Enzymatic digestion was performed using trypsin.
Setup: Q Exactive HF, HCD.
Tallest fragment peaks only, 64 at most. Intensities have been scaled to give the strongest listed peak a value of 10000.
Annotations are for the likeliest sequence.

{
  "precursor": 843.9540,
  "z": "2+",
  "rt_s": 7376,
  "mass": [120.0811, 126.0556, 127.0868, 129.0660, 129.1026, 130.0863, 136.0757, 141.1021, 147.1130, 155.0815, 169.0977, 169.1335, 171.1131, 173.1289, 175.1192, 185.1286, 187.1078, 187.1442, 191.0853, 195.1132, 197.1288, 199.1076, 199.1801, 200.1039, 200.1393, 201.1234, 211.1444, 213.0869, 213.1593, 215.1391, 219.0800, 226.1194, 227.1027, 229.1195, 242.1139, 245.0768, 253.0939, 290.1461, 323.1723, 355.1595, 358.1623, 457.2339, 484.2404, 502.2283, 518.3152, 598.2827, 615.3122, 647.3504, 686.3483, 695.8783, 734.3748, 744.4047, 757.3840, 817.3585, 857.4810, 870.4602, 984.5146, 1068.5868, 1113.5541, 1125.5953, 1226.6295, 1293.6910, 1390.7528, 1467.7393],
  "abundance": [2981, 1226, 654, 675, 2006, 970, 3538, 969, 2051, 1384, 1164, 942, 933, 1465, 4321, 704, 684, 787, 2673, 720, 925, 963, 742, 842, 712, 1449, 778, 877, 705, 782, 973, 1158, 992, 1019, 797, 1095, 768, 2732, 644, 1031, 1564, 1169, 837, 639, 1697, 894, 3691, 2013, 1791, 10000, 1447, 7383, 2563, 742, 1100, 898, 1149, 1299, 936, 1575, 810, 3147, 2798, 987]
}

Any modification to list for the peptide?
No modifications to list.

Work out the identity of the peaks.
y1 +R	175.1192
y4 +PVF	518.3152
y5 +E	647.3504
y7 +PL	857.4810
y9 +PN	1068.5868
y10 +G	1125.5953
y12 +PA	1293.6910
y13 +P	1390.7528
y13++	695.8783
y14++ +P	744.4047
b2 +GA	129.0660
b3 +A	200.1039
internal-PAG	226.1194
internal-PPAG	323.1723
imm. F	120.0811

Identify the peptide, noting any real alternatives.
* GAAPPPAGPNPLEPVFR, 0.99

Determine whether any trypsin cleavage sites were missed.
No missed sites.

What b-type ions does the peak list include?
b2 and b3.